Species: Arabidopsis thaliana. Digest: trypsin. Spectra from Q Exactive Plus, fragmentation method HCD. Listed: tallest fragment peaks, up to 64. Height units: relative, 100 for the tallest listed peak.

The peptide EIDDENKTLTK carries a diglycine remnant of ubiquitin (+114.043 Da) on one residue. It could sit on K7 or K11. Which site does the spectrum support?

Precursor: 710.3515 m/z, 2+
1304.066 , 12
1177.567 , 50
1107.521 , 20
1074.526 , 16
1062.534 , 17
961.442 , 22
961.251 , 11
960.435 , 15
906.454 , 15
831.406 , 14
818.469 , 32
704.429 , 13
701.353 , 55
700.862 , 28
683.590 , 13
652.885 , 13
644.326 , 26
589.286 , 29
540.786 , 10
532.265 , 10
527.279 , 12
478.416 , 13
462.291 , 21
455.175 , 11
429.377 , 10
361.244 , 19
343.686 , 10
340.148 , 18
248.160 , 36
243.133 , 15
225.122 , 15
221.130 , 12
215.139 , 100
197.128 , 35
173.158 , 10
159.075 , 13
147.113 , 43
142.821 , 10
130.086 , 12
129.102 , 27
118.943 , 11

The site is K7, and the peptide is written EIDDENK(gg)TLTK. When tested against y1 at 147.113, y2 at 248.160 and y4 at 462.291, the placement at K7 holds and the placement at K11 does not.

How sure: 99%
Assignments: a2 (215.139), precursor-H2O++ (701.353), y9 (1177.567), y1 (147.113), y2 (248.160), y6 (818.469), y9++ (589.286), y1-H2O (129.102), y4 (462.291), y3 (361.244), b3-H2O (340.148), y8 (1062.534), b2-H2O (225.122), b2 (243.133), y5 (704.429), y1-NH3 (130.086), b4-H2O (455.175)